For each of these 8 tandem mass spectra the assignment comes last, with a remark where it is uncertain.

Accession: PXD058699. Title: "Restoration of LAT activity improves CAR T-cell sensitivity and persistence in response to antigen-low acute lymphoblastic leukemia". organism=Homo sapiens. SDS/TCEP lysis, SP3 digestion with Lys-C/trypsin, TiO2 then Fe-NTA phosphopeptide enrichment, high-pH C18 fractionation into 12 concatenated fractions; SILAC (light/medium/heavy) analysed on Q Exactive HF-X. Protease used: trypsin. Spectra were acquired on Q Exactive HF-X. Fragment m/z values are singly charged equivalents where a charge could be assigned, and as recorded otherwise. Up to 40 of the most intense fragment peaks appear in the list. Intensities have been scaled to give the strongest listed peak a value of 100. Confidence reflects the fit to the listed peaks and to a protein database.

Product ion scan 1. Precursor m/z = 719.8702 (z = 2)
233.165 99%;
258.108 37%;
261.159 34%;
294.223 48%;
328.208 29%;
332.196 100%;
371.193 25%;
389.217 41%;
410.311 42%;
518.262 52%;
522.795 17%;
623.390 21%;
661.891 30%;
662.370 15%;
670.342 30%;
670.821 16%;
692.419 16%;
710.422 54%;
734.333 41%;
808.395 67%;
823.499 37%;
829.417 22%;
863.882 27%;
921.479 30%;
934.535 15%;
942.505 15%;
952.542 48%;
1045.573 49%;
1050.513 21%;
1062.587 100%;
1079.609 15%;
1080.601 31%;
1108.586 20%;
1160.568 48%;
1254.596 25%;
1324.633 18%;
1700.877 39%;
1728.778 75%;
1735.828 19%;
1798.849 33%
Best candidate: FIQELSGSS(ph)PK(+4)R(+6) - good; alternatively FIQELSGS(ph)SPK(+4)R(+6) - speculative
Fragment ions for the leading candidate:
233.165	a2
258.108	int. QE
261.159	b2
371.193	int. IQE
389.217	b3
410.311	y3
518.262	b4
623.390	y6-98
710.422	y7-98
808.395	y7
823.499	y8-98
921.479	y8
952.542	y9-98
1050.513	y9
1080.601	y10-98
1160.568	y10-18

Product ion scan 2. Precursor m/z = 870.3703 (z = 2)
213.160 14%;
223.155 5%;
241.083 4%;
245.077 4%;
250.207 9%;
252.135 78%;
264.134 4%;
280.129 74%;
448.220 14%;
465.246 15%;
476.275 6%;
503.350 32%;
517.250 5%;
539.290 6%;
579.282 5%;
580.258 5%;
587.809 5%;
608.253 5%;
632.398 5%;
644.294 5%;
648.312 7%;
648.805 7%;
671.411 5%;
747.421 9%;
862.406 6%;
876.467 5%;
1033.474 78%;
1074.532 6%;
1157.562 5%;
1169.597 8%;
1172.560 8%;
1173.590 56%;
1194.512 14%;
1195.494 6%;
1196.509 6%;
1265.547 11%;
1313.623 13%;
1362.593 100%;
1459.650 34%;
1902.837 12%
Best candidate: VLS(ph)STS(ph)EEDEPGVVK(+4) - speculative; alternatively VLSS(ph)TS(ph)EEDEPGVVK(+4) - speculative; alternatively VLSST(ph)S(ph)EEDEPGVVK(+4) - speculative; alternatively VLS(ph)ST(ph)SEEDEPGVVK(+4) - speculative
Fragment ions for the leading candidate:
213.160	b2
250.207	y2
503.350	y5
632.398	y6
747.421	y7
876.467	y8
1074.532	y10-98

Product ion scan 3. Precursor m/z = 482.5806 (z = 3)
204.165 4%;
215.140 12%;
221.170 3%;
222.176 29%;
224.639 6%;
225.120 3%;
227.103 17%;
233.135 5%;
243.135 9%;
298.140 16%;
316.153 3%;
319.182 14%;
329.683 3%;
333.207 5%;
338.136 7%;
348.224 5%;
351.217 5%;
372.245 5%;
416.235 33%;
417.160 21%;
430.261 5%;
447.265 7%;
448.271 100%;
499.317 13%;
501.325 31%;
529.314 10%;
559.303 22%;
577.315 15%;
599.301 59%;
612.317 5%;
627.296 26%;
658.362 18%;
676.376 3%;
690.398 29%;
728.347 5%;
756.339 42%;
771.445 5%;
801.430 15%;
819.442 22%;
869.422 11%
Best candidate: SR(+6)S(ph)PLELEPEAK(+4) - good
Fragment ions:
204.165	y2-18
215.140	int. LE-28
222.176	y2
224.639	y4^2
227.103	int. EP
233.135	b2-17
243.135	int. LE
298.140	int. PEA
319.182	b3-98
329.683	b6-98^2
333.207	y3-18
351.217	y3
416.235	b4-98
417.160	b3
430.261	y4-18
448.271	y4
559.303	y5-18
577.315	y5
599.301	a5
627.296	b5
658.362	b6-98
690.398	y6
728.347	a6
756.339	b6
771.445	b7-98
801.430	y7-18
819.442	y7
869.422	b7

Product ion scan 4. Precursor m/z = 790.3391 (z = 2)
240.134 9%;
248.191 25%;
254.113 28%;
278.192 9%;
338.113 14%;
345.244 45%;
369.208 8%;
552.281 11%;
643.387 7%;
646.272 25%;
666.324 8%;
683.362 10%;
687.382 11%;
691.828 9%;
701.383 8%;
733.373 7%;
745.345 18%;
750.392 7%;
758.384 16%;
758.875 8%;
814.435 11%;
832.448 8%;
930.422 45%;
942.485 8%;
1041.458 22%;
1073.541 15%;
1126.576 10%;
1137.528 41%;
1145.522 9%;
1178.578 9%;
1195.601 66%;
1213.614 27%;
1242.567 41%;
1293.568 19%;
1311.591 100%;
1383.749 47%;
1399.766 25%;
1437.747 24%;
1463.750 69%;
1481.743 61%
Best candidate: VAS(ph)PSQGQVGSSS(ph)PK(+4) - fair; alternatively VAS(ph)PSQGQVGS(ph)SSPK(+4) - speculative; alternatively VAS(ph)PSQGQVGSS(ph)SPK(+4) - speculative
Fragment ions for the leading candidate:
240.134	b3-98
248.191	y2
338.113	b3
552.281	b6-98
646.272	y6
691.828	y14-98^2
745.345	y7
832.448	y9-98
930.422	y9
1041.458	y10-17
1145.522	y11
1242.567	y12
1311.591	y13-98

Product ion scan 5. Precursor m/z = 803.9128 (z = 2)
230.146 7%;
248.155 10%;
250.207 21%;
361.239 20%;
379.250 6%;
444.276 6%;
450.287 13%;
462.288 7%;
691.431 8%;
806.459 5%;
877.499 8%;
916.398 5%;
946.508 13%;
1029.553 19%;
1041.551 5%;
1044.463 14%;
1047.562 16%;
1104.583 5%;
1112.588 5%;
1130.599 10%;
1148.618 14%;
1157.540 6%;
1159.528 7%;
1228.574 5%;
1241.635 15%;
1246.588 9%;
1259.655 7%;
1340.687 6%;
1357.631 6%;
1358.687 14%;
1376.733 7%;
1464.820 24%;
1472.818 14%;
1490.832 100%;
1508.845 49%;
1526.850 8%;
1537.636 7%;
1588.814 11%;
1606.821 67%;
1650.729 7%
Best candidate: K(+4)DITTS(ph)ADQIAEVK(+4) - good; alternatively K(+4)DITT(ph)SADQIAEVK(+4) - speculative
Fragment ions for the leading candidate:
230.146	b2-18
248.155	b2
250.207	y2
361.239	b3
379.250	y3
444.276	b4-18
450.287	y4
462.288	b4
691.431	y6
806.459	y7
877.499	y8
916.398	b8
946.508	y9-98
1044.463	b9
1047.562	y10-98
1130.599	b11-98
1148.618	y11-98
1157.540	b10
1228.574	b11
1246.588	y11
1259.655	b12-98
1357.631	b12
1376.733	y13-98
1606.821	prec

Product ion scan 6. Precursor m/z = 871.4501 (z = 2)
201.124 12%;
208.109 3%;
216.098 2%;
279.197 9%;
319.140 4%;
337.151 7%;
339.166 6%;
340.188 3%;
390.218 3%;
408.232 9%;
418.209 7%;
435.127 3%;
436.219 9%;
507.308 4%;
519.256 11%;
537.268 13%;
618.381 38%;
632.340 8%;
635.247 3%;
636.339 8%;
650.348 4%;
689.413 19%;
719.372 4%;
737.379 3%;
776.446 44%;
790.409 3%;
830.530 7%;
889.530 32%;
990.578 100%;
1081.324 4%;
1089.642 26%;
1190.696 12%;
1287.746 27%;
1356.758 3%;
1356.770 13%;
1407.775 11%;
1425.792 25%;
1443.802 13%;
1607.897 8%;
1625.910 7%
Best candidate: SLSS(ph)PTVTLSAPLEGAK(+4) - good; alternatively SLS(ph)SPTVTLSAPLEGAK(+4) - speculative
Fragment ions for the leading candidate:
201.124	b2
279.197	y3
340.188	int. PLE
618.381	y6
635.247	b6-18
689.413	y7
776.446	y8
889.530	y9
990.578	y10
1089.642	y11
1190.696	y12
1287.746	y13
1356.770	y14-98
1443.802	y15-98

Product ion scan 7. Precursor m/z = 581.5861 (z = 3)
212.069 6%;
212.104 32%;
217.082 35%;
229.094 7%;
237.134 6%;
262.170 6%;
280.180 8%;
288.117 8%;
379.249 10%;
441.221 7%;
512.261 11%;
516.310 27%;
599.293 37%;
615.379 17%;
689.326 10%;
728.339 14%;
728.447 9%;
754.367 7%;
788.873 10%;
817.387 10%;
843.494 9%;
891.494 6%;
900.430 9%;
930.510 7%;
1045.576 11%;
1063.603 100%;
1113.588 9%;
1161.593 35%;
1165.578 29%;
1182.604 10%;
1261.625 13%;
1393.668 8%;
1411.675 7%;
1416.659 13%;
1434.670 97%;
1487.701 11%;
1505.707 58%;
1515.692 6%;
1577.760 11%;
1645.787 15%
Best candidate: SENNSS(ph)NSDIVHVEK(+4) - tentative; alternatively SENNS(ph)SNSDIVHVEK(+4) - speculative; alternatively SENNSSNS(ph)DIVHVEK(+4) - speculative
Fragment ions for the leading candidate:
217.082	b2
262.170	y2-18
280.180	y2
379.249	y3
516.310	y4
615.379	y5
728.447	y6
843.494	y7
930.510	y8
1113.588	y10-98

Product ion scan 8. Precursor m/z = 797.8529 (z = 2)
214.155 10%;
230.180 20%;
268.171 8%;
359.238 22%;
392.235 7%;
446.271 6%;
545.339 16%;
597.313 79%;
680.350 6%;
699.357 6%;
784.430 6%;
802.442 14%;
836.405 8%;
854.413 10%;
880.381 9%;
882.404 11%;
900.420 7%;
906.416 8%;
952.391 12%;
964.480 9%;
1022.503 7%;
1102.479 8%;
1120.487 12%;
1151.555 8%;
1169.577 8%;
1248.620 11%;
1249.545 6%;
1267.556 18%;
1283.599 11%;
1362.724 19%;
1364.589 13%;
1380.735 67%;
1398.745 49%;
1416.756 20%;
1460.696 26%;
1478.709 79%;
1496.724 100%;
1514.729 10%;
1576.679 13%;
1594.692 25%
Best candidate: K(+4)PFS(ph)VSST(ph)PTMSR(+6) - good
Fragment ions:
230.180	b2
268.171	y2
359.238	b3-18
446.271	b4-98
545.339	b5-98
597.313	y5
680.350	y6-98
854.413	y8-98
900.420	b8-98
952.391	y8
1120.487	y10-98
1267.556	y11-98
1364.589	y12-98
1594.692	prec